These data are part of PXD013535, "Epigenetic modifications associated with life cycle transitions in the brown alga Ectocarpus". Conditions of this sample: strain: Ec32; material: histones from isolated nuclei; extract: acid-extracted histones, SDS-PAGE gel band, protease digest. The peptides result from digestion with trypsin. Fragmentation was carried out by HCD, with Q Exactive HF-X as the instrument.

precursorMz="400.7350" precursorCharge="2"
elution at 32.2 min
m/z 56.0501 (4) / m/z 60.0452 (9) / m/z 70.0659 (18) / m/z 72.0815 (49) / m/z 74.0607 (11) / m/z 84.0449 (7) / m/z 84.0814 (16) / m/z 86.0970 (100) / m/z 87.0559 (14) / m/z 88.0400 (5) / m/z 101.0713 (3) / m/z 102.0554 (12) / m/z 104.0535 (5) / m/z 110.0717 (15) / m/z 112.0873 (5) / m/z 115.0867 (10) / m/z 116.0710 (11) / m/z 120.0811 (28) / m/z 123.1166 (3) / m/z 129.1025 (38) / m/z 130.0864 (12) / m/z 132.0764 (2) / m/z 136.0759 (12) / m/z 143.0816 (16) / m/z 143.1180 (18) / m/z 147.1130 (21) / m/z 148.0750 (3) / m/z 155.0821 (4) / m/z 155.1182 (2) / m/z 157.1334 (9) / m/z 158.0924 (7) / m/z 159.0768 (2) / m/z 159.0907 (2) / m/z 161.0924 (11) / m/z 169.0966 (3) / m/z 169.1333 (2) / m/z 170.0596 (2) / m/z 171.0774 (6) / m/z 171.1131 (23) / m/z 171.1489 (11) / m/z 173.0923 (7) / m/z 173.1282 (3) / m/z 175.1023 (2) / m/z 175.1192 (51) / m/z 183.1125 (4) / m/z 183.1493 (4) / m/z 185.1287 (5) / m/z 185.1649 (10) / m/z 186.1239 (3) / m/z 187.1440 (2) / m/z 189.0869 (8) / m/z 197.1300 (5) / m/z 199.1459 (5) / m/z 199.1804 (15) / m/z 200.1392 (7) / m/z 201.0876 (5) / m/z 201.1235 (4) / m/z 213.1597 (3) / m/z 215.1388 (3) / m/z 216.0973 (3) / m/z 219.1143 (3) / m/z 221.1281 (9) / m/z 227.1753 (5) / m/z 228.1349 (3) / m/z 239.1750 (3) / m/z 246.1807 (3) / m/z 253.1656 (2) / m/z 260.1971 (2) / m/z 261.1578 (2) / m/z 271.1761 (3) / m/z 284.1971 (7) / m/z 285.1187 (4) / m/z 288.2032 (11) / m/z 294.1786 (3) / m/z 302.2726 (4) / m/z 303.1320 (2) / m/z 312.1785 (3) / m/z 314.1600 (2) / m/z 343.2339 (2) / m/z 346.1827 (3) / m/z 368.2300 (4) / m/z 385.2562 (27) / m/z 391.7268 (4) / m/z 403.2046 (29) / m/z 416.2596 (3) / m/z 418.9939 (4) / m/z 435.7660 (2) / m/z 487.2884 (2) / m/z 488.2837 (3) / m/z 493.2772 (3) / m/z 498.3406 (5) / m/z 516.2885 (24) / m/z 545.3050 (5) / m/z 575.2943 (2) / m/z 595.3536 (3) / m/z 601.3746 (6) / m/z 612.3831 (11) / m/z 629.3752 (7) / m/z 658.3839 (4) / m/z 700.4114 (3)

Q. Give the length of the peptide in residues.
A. Residue count: 7.

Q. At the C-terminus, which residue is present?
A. Arginine (R)

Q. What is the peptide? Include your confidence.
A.
1. STNIPLR, probability 95%

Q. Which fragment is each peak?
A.
m/z 175.12: y1 +R
m/z 288.20: y2 +L
m/z 385.26: y3 +P
m/z 498.34: y4 +I
m/z 612.38: y5 +N
m/z 189.09: b2 +ST
m/z 303.13: b3 +N
m/z 158.09: y1-17
m/z 271.18: y2-17
m/z 368.23: y3-17
m/z 595.35: y5-17
m/z 171.08: b2-18
m/z 285.12: b3-18
m/z 60.05: a1
m/z 161.09: a2
m/z 391.73: precursor-18(2+)
m/z 70.07: imm P
m/z 74.06: imm T
m/z 86.10: imm L/I
m/z 87.06: imm N
m/z 112.09: imm R-17

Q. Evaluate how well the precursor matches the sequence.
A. theoretical_mz=400.7349; error=+0.3 ppm.

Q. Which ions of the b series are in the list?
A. b2 and b3.